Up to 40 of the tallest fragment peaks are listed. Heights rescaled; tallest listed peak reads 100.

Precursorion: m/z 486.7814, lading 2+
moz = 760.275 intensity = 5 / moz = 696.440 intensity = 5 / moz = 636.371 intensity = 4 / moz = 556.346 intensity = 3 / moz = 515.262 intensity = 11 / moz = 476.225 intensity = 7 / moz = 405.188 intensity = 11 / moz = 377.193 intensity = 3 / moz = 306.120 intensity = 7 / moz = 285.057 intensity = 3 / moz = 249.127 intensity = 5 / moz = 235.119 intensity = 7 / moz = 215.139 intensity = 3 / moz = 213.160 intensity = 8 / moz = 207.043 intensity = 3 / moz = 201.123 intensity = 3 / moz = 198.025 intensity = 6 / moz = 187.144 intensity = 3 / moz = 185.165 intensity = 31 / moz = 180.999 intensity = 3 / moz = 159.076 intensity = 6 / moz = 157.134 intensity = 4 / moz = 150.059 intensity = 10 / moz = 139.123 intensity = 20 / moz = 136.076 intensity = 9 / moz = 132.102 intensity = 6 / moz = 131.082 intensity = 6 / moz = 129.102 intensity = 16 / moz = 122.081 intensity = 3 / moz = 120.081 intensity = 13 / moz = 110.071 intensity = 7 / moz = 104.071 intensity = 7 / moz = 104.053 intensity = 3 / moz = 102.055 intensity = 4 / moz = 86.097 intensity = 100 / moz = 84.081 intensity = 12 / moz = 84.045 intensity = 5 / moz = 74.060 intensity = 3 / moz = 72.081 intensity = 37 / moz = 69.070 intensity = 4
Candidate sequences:
- ITVKNPAVM (prob. 95%)
Mods: none | Backbone bonds with an ion: 4 of 8 | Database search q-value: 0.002 | Source protein: E3 ubiquitin-protein ligase HECW2 (HECW2, Q9P2P5) | Taxon: Homo sapiens | Stretches of unproven order: I1-T2, V3-N5, P6-A7
Fragment matches: {"150.06": "y1 +M", "249.13": "y2 +V", "215.14": "b2 +IT", "556.35": "b5 +VKN", "636.37": "b6-NH3", "187.14": "a2", "201.12": "internal TV", "72.08": "imm(V)", "74.06": "imm(T)", "84.08": "imm(K-NH3)", "86.10": "imm(L/I)", "104.05": "imm(M)"}

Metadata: Species listed for the study: Homo sapiens and Human immunodeficiency virus 1. Conditions of this sample: strain: CD4.221-C*12:02; material: B lymphoblastoid cells; treatment: HIV-1 NL4-3 PolV472A infection; genotype: virus Pol V472A mutant; time: 3 days post infection; extract: HLA class I peptides (W6/32 immunoprecipitation); fraction: odd fraction pool. Prep note: protease digestion skipped. Spectra were acquired on Q Exactive HF.